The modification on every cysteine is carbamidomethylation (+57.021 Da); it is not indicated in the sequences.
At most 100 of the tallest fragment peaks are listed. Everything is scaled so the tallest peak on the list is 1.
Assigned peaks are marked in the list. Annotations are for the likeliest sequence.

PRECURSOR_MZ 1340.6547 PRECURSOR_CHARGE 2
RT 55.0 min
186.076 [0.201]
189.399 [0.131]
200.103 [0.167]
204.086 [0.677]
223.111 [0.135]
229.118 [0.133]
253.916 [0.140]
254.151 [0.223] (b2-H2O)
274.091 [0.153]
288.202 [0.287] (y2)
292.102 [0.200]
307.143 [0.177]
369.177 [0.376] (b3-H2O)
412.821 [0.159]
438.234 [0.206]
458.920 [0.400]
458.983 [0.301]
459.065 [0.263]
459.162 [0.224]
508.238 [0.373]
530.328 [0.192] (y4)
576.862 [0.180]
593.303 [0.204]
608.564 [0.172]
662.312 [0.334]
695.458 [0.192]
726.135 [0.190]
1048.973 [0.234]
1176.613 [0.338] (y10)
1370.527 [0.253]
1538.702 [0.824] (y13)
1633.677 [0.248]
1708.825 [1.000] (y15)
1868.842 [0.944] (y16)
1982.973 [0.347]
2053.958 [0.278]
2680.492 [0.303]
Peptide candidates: {"(ac)-TKDLQAICGISCDELSSMVLELR": "90%"}
PTMs: acetylation on the N-terminus
Calculated monoisotopic mass: 2679.2918 Da
Matched intensity: 38%
Source protein: Thrombospondin-1 (THBS1, P07996)
Organism: Homo sapiens

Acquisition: Material from Homo sapiens was analysed. Sample details: health: Merkel cell carcinoma; material: extracellular vesicles (exosomes) from cell culture; strain: MCC13. Protein cleavage by trypsin. Note that fragmentation was by HCD.